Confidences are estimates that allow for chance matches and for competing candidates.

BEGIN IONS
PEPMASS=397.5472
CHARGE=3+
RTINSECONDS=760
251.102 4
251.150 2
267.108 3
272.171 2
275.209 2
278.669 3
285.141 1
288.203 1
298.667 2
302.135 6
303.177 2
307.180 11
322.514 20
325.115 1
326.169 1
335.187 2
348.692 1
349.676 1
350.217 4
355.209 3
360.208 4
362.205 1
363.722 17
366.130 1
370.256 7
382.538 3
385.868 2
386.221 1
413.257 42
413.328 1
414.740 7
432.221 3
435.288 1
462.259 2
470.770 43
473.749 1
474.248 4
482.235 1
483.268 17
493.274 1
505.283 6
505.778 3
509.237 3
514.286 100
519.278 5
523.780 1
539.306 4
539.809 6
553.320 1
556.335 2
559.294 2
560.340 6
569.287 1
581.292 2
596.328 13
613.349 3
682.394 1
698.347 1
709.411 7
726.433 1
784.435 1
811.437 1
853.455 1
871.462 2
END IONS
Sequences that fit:
1. YSDVLGPQRR (confident)
Chemical formula: C51H83N17O16
Mass error: -0.5 ppm
Cleavages seen: 6 of 9
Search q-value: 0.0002
Neutral mass: 1189.620 Da
Peak labels:
- y4, 556.335
- y4^2+, 278.669
- y5, 613.349
- y5^2+, 307.180
- y6, 726.433
- y6^2+, 363.722
- y7^2+, 413.257
- y8^2+, 470.770
- y9^2+, 514.286
- b2, 251.102
- b3, 366.130
- y4-NH3, 539.306
- y5-NH3, 596.328
- y5-NH3^2+, 298.667
- y6-NH3, 709.411
- y6-NH3^2+, 355.209
- y8-NH3^2+, 462.259
- y9-H2O^2+, 505.283
- y9-NH3^2+, 505.778
- int. SDV, 302.135

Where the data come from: Biological source: Myxococcus xanthus DK 1622. Protease used: trypsin. The instrument in this experiment was Orbitrap Exploris 480; ions were fragmented by HCD.